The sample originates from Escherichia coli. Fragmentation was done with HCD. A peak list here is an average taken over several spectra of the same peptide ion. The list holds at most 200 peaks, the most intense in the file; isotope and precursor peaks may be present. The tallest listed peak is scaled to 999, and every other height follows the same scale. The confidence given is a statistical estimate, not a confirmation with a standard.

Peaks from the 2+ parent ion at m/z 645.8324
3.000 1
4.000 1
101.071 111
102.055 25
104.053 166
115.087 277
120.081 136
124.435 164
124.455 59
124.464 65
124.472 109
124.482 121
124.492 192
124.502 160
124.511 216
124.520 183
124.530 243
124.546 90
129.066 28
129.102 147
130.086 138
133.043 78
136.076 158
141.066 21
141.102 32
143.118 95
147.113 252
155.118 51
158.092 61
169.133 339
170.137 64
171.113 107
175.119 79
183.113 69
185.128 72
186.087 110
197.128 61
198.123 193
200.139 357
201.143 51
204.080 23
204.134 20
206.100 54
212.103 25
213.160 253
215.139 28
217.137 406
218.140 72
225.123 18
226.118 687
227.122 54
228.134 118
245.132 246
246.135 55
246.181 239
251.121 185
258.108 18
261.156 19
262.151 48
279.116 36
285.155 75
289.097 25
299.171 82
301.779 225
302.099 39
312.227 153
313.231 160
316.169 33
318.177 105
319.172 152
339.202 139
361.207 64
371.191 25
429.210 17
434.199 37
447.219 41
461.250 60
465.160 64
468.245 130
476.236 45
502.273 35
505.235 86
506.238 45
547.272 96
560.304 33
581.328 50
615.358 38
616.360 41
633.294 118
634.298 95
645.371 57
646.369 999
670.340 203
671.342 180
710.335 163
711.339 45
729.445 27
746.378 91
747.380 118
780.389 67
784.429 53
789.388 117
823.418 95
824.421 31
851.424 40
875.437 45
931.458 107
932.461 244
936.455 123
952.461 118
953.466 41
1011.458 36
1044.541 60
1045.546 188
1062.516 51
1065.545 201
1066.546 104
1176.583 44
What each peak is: 226.118 [b2], 147.113 [y1], 246.181 [y2], 1065.545 [y9], 198.123 [a2], 710.335 [y6], 136.076 [imm. Y], 129.102 [y1-H2O], 339.202 [b3], 130.086 [y1-NH3], 468.245 [b4], 952.461 [y8], 101.071 [imm. Q], 1066.546 [y9 13C], 547.272 [y5], 823.418 [y7], 465.160 [YADD internal], 361.207 [y3], 227.122 [b2 13C], 581.328 [b5], 711.339 [y6 13C], 476.236 [y4], 1176.583 [y10-NH3], 953.466 [y8 13C], 302.099 [ADD internal], 824.421 [y7 13C], 371.191 [QLE internal], 102.055 [imm. E]
Peptide candidates:
* PQLEIYADDVK, probability 0.99
Matched intensity: 26%; From protein: Iron-sulfur cluster assembly protein SufD (sufD, P77689); Order not fixed by the main ion series: P1-Q2